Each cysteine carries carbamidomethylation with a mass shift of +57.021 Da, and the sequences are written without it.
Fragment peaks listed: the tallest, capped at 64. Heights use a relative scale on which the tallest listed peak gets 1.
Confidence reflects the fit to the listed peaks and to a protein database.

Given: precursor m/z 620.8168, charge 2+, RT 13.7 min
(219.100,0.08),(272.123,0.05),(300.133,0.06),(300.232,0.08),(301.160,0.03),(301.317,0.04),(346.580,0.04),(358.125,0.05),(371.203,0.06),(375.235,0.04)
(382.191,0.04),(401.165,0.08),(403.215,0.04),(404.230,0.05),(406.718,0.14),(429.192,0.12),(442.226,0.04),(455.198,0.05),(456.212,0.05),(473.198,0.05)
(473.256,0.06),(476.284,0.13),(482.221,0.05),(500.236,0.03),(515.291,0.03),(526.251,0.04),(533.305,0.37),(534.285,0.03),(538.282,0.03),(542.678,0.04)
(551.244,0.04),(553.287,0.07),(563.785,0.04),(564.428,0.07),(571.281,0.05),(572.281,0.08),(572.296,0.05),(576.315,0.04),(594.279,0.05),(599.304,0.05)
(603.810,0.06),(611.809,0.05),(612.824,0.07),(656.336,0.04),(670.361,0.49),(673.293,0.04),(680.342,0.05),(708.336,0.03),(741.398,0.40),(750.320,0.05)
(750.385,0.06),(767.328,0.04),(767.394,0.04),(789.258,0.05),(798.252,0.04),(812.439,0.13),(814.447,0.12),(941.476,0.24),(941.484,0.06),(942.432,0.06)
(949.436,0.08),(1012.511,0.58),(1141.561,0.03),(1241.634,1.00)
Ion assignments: 375.235 y3, 476.284 y4, 533.305 y5, 670.361 y6, 741.398 y7, 371.203 y7++, 812.439 y8, 406.718 y8++, 941.476 y9, 1012.511 y10, 1141.561 y11, 429.192 b4, 500.236 b5, 571.281 b6, 708.336 b7, 515.291 y5-H2O, 482.221 b5-H2O, 611.809 p-H2O++, 272.123 int. AEA, 401.165 int. EAEA
Candidate: VEAEAAHGTVTR
Chance of being right: 99%
Other possibilities: none close
Mods: none
Molecular formula: C51H85N17O19
Monoisotopic mass: 1239.6208 Da
Explained intensity: 49%
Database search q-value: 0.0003
Termini: one end was not made by the enzyme

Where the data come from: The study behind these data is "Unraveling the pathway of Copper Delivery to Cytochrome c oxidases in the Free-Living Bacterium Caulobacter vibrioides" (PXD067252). Biological source: Caulobacter vibrioides NA1000. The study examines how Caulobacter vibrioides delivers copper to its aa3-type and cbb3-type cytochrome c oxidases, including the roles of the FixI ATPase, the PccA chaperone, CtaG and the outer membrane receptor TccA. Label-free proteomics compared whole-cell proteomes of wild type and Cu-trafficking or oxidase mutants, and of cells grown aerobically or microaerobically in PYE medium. The sample: strain: NA1000; material: whole cells. Enzyme: trypsin. The experiment used timsTOF Pro as its mass spectrometer.